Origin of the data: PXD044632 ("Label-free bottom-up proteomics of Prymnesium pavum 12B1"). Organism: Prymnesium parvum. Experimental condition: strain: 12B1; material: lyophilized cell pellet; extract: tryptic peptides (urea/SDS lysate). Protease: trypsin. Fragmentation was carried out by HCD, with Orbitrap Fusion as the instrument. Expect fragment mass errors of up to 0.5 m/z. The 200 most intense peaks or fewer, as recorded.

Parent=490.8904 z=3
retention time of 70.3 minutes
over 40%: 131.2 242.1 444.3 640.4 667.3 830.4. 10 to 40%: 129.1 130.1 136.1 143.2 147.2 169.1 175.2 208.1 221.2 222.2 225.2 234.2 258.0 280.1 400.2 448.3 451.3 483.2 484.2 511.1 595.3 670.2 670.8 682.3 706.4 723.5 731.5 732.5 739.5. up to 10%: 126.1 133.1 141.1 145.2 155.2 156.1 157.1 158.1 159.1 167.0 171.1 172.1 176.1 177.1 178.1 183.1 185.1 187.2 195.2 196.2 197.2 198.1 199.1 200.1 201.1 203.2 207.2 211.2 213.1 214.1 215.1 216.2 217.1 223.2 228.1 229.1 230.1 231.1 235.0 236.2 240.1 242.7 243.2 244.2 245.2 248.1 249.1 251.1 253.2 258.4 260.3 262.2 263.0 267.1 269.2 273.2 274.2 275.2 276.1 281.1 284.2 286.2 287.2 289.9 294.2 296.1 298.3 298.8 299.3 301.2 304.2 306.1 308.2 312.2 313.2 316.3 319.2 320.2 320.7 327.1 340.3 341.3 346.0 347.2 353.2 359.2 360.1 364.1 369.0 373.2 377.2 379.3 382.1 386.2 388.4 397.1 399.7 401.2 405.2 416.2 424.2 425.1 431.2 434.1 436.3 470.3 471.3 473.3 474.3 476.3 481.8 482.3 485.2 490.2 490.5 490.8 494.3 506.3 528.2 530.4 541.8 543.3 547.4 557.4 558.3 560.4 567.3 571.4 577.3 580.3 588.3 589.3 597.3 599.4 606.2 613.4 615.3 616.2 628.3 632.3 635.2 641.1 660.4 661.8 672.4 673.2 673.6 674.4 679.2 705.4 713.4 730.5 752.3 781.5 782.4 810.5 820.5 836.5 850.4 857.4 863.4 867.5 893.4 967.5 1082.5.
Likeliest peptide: LQFDHYSEFER (confidence 99%)
Formula: C67H91N17O21 | Monoisotopic mass: 1469.6575 Da | Cleavages seen: 9 of 10 | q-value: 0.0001 | Protein's organism: Prymnesium parvum | Measured neutral mass: 1469.649 Da
Fragment matches:
ion	m/z
y1	175.2
y2	304.2
y3	451.3
y4	580.3
y5	667.3
y6	830.4
y7	967.5
y8	1082.5
b2	242.1
y1-H2O	157.1
b2-NH3	225.2
immonium Y	136.1